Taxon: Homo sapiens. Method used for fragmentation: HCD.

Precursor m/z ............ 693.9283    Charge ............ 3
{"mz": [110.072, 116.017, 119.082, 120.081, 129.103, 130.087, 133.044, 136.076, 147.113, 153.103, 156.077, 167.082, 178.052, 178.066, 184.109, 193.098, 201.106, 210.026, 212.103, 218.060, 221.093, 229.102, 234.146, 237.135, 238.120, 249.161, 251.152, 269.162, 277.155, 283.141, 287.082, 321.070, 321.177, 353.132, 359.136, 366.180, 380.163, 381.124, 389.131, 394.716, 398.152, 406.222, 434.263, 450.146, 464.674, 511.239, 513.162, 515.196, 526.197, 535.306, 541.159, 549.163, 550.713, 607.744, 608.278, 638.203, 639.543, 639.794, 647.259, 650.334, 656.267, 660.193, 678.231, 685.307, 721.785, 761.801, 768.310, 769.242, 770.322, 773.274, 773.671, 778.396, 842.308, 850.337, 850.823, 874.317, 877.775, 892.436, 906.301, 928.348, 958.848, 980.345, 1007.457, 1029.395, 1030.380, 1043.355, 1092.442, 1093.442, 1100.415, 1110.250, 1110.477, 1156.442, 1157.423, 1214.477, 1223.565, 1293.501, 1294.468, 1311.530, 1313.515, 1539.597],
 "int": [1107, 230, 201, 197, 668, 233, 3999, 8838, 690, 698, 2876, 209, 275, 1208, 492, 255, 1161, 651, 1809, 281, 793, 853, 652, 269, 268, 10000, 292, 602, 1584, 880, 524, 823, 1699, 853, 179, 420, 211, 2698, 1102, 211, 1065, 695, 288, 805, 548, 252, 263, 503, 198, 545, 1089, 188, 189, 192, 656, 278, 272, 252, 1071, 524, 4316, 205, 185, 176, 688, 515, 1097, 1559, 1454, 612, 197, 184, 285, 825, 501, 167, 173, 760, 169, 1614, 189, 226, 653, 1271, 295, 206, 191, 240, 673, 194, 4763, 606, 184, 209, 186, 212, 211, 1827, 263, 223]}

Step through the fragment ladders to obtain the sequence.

Precursor m/z 693.9283 at 3+ works out to 2078.763 Da neutral mass.

y ions: C-terminus first, starting mass water plus a proton (19.018):
y1 156.077: +137.059 = H
y2 269.162: +113.085 = L/I
y3 406.222: +137.060 = H
y5 608.278: +202.056 = possibly D + S
y6 768.310: +160.032 = C(+57.02)
y7 928.348: +160.038 = C(+57.02)
y8 1029.395: +101.047 = T
y9 1100.415: +71.020 = A
y10 1214.477: +114.062 = N
y11 1311.530: +97.053 = P
Last y -> MH+ (whole peptide): 768.24 = an open gap

b ladder (N-terminus first), start = proton (1.007):
b2 221.093: +220.086 = possibly G + Y
b3 381.124: +160.031 = C(+57.02)
b4 541.159: +160.035 = C(+57.02)
b5 638.203: +97.044 = P
b6 769.242: +131.039 = M
b8 980.345: +211.103 = possibly N + P

From these steps alone: <220.086>C[+57.0215]C[+57.0215]PMPNATC[+57.0215]C[+57.0215]<202.056>HLH. Any L could be I.

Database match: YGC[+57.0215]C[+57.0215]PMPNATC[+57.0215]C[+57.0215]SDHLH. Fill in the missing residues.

220.086 Da is YG, whose residues add up to 220.085.
202.056 Da is SD, whose residues add up to 202.059.
Its calculated mass is 2078.753 Da, and the precursor gives 2078.763.

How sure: firm, 99%
Peak labels:
immonium H 110.07
immonium C(cam) 133.04
immonium Y 136.08
y1 156.08
int(PN-CO) 184.11
a2 193.10
int(PM-CO) 201.11
int(PN) 212.10
int(GC[+57.0215]) 218.06
b2 221.09
int(PM) 229.10
y2-H2O 251.15
y2 269.16
int(PNA) 283.14
int(C[+57.0215]C[+57.0215]) 321.07
a3 353.13
int(DHL) 366.18
b3 381.12
int(C[+57.0215]PM) 389.13
y3 406.22
y7^2+ 464.67
int(PMPNA) 511.24
a4 513.16
y8^2+ 515.20
b4 541.16
int(C[+57.0215]C[+57.0215]PM) 549.16
y9^2+ 550.71
y10^2+ 607.74
y5 608.28
b5 638.20
y11-H2O^2+ 647.26
y11^2+ 656.27
y12^2+ 721.79
y13-NH3^2+ 761.80
y6 768.31
b6 769.24
y13^2+ 770.32
y14^2+ 850.34
b15^2+ 906.30
y7 928.35
y16^2+ 958.85
b8 980.35
y8 1029.40
y9 1100.42
y10 1214.48
y11-H2O 1293.50
b11-H2O 1294.47
y11 1311.53
y13 1539.60